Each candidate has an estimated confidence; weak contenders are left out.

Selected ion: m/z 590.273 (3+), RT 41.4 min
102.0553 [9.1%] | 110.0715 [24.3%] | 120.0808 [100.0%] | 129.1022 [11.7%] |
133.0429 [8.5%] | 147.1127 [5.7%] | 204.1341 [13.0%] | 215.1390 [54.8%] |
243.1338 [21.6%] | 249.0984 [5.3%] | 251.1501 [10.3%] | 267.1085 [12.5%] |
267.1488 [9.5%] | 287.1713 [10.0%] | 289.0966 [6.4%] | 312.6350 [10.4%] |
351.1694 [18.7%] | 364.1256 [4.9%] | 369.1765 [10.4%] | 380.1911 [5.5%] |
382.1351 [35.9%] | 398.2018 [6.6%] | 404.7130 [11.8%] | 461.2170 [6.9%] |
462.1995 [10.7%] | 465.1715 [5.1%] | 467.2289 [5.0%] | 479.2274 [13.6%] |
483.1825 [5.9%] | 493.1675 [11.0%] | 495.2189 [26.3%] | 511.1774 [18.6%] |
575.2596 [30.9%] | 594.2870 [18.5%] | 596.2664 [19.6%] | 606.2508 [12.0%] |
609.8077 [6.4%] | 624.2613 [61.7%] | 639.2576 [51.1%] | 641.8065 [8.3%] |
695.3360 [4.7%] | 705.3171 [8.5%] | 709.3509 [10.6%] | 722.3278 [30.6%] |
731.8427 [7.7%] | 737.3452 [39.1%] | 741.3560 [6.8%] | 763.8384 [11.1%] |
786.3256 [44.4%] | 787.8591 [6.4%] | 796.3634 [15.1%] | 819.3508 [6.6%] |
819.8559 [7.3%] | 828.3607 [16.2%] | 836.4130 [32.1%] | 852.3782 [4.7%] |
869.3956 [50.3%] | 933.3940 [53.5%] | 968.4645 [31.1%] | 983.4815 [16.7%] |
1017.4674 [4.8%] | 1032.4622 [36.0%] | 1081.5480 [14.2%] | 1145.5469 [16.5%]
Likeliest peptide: LEDEHLVFFC[Carbamidomethyl]QM[Oxidation]GK, almost certain, 99%
Mods: carbamidomethylation on C10 and oxidation on M12
Chemical formula: C78H117N19O24S2
Share of listed intensity explained: 91%
Bonds covered: 12 of 13
Protein: Thiosulfate:glutathione sulfurtransferase (TSTD1, Q8NFU3)
Location: 70-83
Species: Homo sapiens
Residues the ladder does not order: D3-E4
Peak identities: y1 147.1127, y2 204.1341, y3 351.1694, y4 479.2274, y5 639.2576, y6 786.3256, y7 933.3940, y8 1032.4622, y9 1145.5469, y10^2+ 641.8065, y12^2+ 763.8384, y13^2+ 828.3607, b2 243.1338, b5 624.2613, b5^2+ 312.6350, b6 737.3452, b6^2+ 369.1765, b7 836.4130, b8 983.4815, y1-H2O 129.1022, y3-CH4SO 287.1713, y4-H2O 461.2170, y4-NH3 462.1995, y5-CH4SO 575.2596, y6-CH4SO 722.3278, y7-CH4SO 869.3956, y8-CH4SO 968.4645, y9-CH4SO 1081.5480, y10-CH4SO^2+ 609.8077, y12-CH4SO^2+ 731.8427, y13-CH4SO^2+ 796.3634, y13-H2O^2+ 819.3508, y13-NH3^2+ 819.8559, b5-H2O 606.2508, a2 215.1390, a5 596.2664, a6 709.3509, int(EH-H2O) 249.0984, int(HL) 251.1501, int(EH) 267.1085, int(C[Carbamidomethyl]Q) 289.0966, int(DEH-H2O) 364.1256, int(EHL) 380.1911, int(DEH) 382.1351, int(DEHL) 495.2189, int(EDEH) 511.1774, immonium E 102.0553, immonium H 110.0715, immonium F 120.0808, immonium C(cam) 133.0429

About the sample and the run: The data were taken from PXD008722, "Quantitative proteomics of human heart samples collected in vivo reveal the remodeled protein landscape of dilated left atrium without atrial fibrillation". The origin of the sample is Homo sapiens. Experimental condition: material: right atrium biopsy; clinical group: mitral valve regurgitation; fraction: 8. Enzymatic digestion was performed using trypsin. Acquired on Q Exactive with HCD.